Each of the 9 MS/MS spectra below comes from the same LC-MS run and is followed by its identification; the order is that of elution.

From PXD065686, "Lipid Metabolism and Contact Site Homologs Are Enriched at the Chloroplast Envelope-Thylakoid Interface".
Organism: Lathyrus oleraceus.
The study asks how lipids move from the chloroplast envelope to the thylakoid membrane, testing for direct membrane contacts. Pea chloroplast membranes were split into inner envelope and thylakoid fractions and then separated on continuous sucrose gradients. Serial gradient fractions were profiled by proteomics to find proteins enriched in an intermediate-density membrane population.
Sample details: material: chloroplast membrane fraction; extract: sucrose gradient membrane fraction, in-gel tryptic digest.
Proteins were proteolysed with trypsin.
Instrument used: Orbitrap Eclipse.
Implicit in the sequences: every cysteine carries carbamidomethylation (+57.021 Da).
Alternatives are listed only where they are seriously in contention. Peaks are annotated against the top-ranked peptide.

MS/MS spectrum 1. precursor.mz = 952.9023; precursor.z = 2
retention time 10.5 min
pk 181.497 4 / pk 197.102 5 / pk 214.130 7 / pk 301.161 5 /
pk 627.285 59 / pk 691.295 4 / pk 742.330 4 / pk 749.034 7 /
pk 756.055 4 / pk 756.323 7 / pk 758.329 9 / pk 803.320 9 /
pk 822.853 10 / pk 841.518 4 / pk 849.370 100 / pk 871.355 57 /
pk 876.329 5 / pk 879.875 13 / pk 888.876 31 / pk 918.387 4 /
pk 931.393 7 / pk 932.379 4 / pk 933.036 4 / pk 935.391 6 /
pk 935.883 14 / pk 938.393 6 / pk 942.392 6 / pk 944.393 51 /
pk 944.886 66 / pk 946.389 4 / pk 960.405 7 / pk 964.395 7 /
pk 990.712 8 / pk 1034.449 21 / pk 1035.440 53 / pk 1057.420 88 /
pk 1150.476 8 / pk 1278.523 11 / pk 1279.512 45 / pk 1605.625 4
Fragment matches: 691.295 (y6) | 849.370 (y8 +GT) | 1034.449 (y10 +AN) | 1278.523 (y12 +ED) | 214.130 (b2 +GR) | 301.161 (b3 +S) | 627.285 (b6 +PND) | 756.323 (b7 +E) | 871.355 (b8 +D) | 942.392 (b9 +A) | 946.389 (y9-NH3) | 197.102 (b2-NH3) | 944.393 (parent-NH3^2)
Best match: GRSPNDEDANGTGSRENE, 90%

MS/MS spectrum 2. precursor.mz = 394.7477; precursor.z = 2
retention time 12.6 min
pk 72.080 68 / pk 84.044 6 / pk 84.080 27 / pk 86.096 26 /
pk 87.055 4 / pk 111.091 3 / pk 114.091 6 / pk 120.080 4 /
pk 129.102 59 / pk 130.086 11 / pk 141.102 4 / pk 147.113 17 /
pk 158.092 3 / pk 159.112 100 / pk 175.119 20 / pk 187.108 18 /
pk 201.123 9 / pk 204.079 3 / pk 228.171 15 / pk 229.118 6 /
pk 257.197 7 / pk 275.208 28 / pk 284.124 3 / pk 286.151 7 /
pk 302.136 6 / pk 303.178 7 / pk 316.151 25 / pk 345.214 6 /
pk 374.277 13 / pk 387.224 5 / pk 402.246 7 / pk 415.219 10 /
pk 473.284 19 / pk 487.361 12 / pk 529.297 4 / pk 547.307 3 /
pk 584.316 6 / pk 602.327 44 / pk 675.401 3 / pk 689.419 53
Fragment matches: 147.113 (y1 +K) | 275.208 (y2 +K) | 374.277 (y3 +V) | 487.361 (y4 +I) | 689.419 (y6 +SD) | 345.214 (y6^2) | 187.108 (b2 +VS) | 302.136 (b3 +D) | 415.219 (b4 +I) | 129.102 (y1-H2O) | 130.086 (y1-NH3) | 257.197 (y2-H2O) | 284.124 (b3-H2O) | 159.112 (a2) | 387.224 (a4) | 201.123 (int. DI-CO) | 228.171 (int. VK) | 229.118 (int. DI) | 316.151 (int. SDI) | 72.080 (imm V) | 84.080 (imm K-NH3) | 86.096 (imm L/I)
Best match: VSDIVKK, 98%

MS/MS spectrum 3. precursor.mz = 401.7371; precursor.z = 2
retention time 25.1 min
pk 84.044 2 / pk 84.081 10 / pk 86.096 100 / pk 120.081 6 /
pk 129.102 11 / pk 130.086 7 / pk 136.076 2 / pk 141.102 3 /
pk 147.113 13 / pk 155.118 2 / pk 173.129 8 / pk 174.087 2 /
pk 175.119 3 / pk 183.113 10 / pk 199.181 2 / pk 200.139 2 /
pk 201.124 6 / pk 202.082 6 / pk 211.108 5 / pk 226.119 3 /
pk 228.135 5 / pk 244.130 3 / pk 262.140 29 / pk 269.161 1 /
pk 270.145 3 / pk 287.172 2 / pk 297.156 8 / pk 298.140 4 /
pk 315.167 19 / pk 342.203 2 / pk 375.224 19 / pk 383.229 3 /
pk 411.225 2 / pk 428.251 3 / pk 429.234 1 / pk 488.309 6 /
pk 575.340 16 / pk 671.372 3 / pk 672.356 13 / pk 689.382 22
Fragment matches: 147.113 (y1 +K) | 262.140 (y2 +D) | 375.224 (y3 +I) | 488.309 (y4 +L) | 575.340 (y5 +S) | 689.382 (y6 +N) | 228.135 (b2 +IN) | 315.167 (b3 +S) | 428.251 (b4 +L) | 129.102 (y1-H2O) | 130.086 (y1-NH3) | 244.130 (y2-H2O) | 671.372 (y6-H2O) | 672.356 (y6-NH3) | 211.108 (b2-NH3) | 297.156 (b3-H2O) | 298.140 (b3-NH3) | 411.225 (b4-NH3) | 200.139 (a2) | 287.172 (a3) | 173.129 (int. SL-CO) | 174.087 (int. NS-CO) | 183.113 (int. SL-H2O) | 201.124 (int. SL) | 202.082 (int. NS) | 342.203 (int. LID) | 429.234 (int. SLID) | 84.081 (imm K-NH3) | 86.096 (imm L/I)
Best match: INSLIDK, 99%

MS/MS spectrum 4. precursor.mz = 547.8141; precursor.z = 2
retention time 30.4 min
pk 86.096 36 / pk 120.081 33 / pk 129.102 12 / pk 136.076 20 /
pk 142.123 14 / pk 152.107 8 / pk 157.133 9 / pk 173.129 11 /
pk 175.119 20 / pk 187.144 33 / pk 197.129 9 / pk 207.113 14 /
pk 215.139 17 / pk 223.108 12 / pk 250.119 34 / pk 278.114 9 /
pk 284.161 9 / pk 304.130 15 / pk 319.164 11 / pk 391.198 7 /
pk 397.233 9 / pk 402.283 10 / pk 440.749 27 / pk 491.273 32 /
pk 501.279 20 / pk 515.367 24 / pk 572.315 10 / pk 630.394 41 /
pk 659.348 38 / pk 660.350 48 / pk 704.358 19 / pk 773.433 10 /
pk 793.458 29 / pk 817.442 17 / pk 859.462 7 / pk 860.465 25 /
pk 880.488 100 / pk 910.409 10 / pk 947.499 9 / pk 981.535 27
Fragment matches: 175.119 (y1 +R) | 402.283 (y3 +VK) | 515.367 (y4 +I) | 630.394 (y5 +D) | 793.458 (y6 +Y) | 397.233 (y6^2) | 880.488 (y7 +S) | 440.749 (y7^2) | 981.535 (y8 +T) | 491.273 (y8^2) | 215.139 (b2 +LT) | 197.129 (b2-H2O) | 284.161 (b3-H2O) | 187.144 (a2) | 86.096 (imm L/I) | 136.076 (imm Y)
Best match: LTSYDIVKR, 99%

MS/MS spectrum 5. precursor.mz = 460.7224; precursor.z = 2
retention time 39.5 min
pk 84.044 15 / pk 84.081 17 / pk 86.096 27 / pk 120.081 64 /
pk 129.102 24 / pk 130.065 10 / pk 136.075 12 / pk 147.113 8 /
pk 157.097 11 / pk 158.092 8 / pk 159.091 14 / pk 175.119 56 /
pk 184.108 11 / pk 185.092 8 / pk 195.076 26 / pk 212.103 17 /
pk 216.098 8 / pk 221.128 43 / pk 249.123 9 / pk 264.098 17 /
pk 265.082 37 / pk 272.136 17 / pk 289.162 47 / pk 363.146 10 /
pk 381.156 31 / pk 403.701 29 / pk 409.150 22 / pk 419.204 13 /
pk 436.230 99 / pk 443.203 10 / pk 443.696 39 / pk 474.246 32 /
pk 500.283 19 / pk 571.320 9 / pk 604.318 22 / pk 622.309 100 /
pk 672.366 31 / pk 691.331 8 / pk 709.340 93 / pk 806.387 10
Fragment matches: 175.119 (y1 +R) | 289.162 (y2 +N) | 436.230 (y3 +F) | 622.309 (y4 +W) | 709.340 (y5 +S) | 806.387 (y6 +P) | 403.701 (y6^2) | 212.103 (b2 +NP) | 158.092 (y1-NH3) | 272.136 (y2-NH3) | 419.204 (y3-NH3) | 691.331 (y5-H2O) | 195.076 (b2-NH3) | 184.108 (a2) | 157.097 (int. PS-CO) | 185.092 (int. PS) | 120.081 (imm F) | 159.091 (imm W)
Best match: NPSWFNR, 99%

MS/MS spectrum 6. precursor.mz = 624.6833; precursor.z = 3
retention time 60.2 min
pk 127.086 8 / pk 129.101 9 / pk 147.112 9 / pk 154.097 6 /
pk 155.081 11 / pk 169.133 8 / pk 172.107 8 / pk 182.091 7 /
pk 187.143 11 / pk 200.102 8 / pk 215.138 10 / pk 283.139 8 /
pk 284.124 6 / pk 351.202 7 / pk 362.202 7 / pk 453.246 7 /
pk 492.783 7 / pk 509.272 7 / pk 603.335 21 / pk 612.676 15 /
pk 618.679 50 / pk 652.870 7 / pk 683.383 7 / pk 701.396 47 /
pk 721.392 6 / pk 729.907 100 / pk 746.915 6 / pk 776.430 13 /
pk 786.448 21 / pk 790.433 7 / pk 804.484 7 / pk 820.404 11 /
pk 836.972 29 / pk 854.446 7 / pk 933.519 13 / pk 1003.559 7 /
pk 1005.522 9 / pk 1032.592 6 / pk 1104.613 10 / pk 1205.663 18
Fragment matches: 147.112 (y1 +K) | 362.202 (y3 +SQ) | 509.272 (y4 +F) | 776.430 (y7 +PGI) | 1003.559 (y9 +AR) | 1104.613 (y10 +T) | 1205.663 (y11 +T) | 603.335 (y11^2) | 652.870 (y12^2 +V) | 701.396 (y13^2 +P) | 729.907 (y14^2 +G) | 786.448 (y15^2 +L) | 836.972 (y16^2 +T) | 200.102 (b2 +QA) | 129.101 (y1-H2O) | 721.392 (y14-NH3^2) | 182.091 (b2-H2O) | 283.139 (b3-H2O) | 284.124 (b3-NH3) | 453.246 (b5-H2O) | 746.915 (b15-H2O^2) | 790.433 (b16-H2O^2) | 172.107 (a2) | 618.679 (parent-H2O^3) | 127.086 (int. GP-CO) | 155.081 (int. GP) | 187.143 (int. TL-CO) | 215.138 (int. TL)
Best match: QATLGPVTTARPGIFSQK, 99%

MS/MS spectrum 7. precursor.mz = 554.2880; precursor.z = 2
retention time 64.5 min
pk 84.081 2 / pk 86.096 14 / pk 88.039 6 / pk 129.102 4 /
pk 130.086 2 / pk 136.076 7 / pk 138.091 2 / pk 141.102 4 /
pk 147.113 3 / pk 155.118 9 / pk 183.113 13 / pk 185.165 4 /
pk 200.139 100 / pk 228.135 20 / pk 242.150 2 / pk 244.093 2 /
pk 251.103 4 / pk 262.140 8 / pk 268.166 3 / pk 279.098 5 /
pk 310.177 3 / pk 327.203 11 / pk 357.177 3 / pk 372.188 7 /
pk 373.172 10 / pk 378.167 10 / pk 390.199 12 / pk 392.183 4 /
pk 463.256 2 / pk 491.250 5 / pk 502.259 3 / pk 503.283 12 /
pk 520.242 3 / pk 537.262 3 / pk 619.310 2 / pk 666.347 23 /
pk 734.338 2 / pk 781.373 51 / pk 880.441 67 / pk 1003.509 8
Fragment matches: 147.113 (y1 +K) | 262.140 (y2 +D) | 390.199 (y3 +Q) | 503.283 (y4 +L) | 666.347 (y5 +Y) | 781.373 (y6 +D) | 880.441 (y7 +V) | 228.135 (b2 +NL) | 327.203 (b3 +V) | 129.102 (y1-H2O) | 130.086 (y1-NH3) | 372.188 (y3-H2O) | 373.172 (y3-NH3) | 310.177 (b3-NH3) | 200.139 (a2) | 242.150 (int. LQ) | 244.093 (int. QD) | 251.103 (int. DY-CO) | 279.098 (int. DY) | 357.177 (int. LQD) | 378.167 (int. VDY) | 392.183 (int. DYL) | 491.250 (int. LVDY) | 520.242 (int. DYLQ) | 84.081 (imm K-NH3) | 86.096 (imm L/I) | 88.039 (imm D) | 136.076 (imm Y)
Best match: NLVDYLQDK, 99%

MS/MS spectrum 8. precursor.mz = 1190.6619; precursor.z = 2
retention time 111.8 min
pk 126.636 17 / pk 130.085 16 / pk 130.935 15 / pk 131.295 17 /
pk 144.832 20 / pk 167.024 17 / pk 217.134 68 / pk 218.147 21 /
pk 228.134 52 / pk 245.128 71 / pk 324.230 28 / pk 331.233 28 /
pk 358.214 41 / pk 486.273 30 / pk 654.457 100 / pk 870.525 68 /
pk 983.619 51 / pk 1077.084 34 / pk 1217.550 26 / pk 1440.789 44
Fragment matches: 218.147 (y2 +AK) | 331.233 (y3 +L) | 654.457 (y6 +PIL) | 870.525 (y8 +SE) | 983.619 (y9 +L) | 1440.789 (y13) | 1077.084 (y19^2) | 228.134 (b2 +VQ) | 130.085 (y1-NH3) | 217.134 (int. PF-CO) | 245.128 (int. PF) | 324.230 (int. PIL) | 358.214 (int. PFL) | 486.273 (int. QPFL)
Best match: VQPFLQNIDNEVLSEPILLAK, 90%

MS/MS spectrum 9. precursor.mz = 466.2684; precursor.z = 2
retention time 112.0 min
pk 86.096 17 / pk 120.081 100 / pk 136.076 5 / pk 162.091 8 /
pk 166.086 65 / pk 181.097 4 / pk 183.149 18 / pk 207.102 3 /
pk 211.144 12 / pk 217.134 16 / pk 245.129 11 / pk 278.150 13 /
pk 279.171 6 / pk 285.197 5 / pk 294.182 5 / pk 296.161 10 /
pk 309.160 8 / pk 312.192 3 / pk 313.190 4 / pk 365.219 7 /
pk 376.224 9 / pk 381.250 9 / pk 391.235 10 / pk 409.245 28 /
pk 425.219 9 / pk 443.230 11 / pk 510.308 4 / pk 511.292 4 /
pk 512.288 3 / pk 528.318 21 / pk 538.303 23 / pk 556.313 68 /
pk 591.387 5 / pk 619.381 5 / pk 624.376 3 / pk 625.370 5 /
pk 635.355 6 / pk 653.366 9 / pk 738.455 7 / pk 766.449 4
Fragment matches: 166.086 (y1 +F) | 279.171 (y2 +L) | 376.224 (y3 +P) | 245.129 (b2 +FP) | 443.230 (b4 +PT) | 556.313 (b5 +L) | 653.366 (b6 +P) | 766.449 (b7 +L) | 425.219 (b4-H2O) | 538.303 (b5-H2O) | 635.355 (b6-H2O) | 217.134 (a2) | 528.318 (a5) | 625.370 (a6) | 738.455 (a7) | 183.149 (int. LP-CO) | 211.144 (int. LP) | 278.150 (int. PPT-H2O) | 294.182 (int. PTL-H2O) | 296.161 (int. PPT) | 312.192 (int. PTL) | 409.245 (int. PPTL) | 619.381 (int. PPTLPL) | 86.096 (imm L/I) | 120.081 (imm F)
Best match: FPPTLPLF, 99%